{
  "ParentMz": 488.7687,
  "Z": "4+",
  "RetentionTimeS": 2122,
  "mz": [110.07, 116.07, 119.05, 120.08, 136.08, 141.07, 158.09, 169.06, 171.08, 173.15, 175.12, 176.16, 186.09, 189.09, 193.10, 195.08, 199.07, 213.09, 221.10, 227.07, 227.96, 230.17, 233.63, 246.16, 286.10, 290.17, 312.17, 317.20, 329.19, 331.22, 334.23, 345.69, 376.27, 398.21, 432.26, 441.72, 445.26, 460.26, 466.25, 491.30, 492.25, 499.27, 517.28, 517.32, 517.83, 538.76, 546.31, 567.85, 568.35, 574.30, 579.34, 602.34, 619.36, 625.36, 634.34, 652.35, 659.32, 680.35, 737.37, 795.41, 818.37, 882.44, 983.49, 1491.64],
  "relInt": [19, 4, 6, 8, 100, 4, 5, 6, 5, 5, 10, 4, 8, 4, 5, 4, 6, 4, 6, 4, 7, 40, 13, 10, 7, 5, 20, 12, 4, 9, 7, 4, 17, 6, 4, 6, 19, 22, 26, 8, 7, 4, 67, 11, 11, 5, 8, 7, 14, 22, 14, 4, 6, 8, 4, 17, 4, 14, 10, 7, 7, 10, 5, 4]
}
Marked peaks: 230.17 intact tag, 574.30 b3, 460.26 y8 3+, 445.26 b2, 376.27 y1, 317.20 b1, 517.83 y5 2+ iso1, 517.32 y5 2+, 246.16 y2 2+, 491.30 y2, 625.36 y7 2+, 546.31 a3, 818.37 b5, 567.85 y6 2+, 619.36 y3, 602.34 y3-NH3
Peptide candidates:
1. [TMT6plex]-SQEEDTGK[TMT6plex]QDK[TMT6plex], probability 99%
Chemical formula: C73[13C]12H141N18[15N]3O30
Error: -0.5 ppm
From protein: Thioredoxin domain-containing protein 5 homolog (prtp, Q9VYV3)
Organism: Drosophila melanogaster
Termini: one end was not made by the enzyme
Order not fixed by the main ion series: G7-K8

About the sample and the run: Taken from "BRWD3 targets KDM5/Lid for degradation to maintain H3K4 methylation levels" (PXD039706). Sample species: Drosophila melanogaster. Conditions of this sample: material: embryos; time: 18-24 h after egg laying; extract: anti-HA immunoprecipitation; mixed conditions: BRWD3-HA IP and Oregon-R control IP, 3 replicates each. Cleaved with trypsin. Setup: Orbitrap Fusion, HCD.